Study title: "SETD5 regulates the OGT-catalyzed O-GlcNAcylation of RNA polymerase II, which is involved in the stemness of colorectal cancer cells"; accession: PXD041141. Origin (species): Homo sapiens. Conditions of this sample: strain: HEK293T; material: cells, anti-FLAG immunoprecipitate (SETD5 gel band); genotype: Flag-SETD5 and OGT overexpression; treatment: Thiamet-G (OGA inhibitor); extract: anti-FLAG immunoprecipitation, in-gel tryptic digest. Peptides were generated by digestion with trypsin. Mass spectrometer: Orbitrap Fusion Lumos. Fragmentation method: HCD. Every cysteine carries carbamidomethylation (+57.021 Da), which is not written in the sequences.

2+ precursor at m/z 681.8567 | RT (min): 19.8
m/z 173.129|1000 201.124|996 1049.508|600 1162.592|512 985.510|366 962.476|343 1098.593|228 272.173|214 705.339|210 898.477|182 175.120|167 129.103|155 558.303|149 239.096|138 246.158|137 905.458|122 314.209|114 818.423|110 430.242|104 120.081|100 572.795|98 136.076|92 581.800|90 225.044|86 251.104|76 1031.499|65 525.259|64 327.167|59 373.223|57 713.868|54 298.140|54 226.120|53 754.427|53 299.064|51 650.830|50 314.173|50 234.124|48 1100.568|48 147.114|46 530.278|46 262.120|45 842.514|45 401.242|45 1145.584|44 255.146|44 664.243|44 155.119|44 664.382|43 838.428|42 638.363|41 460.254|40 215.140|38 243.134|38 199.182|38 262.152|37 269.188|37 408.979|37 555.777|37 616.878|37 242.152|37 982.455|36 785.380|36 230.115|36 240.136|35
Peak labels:
m/z 175.12: y1
m/z 272.17: y2
m/z 373.22: y3
m/z 430.24: y4
m/z 558.30: y5
m/z 705.34: y6
m/z 818.42: y7
m/z 905.46: y8
m/z 962.48: y9
m/z 1049.51: y10
m/z 525.26: y10++
m/z 1162.59: y11
m/z 581.80: y11++
m/z 201.12: b2
m/z 314.21: b3
m/z 401.24: b4
m/z 255.15: y2-NH3
m/z 754.43: y7-CH4SO
m/z 898.48: y9-CH4SO
m/z 985.51: y10-CH4SO
m/z 1031.50: y10-H2O
m/z 1098.59: y11-CH4SO
m/z 572.80: y11-H2O++
m/z 173.13: a2
Candidates:
* TVLSGSIM[Oxidation]QGTPR: 0.99
Modifications: oxidation on M8
Molecular formula: C56H99N17O20S
Error: +1.1 ppm
Share of listed intensity explained: 73%
Backbone bonds with an ion: 11 of 12
From protein: Nuclear receptor corepressor 1 (NCOR1, O75376)
Taxon: Homo sapiens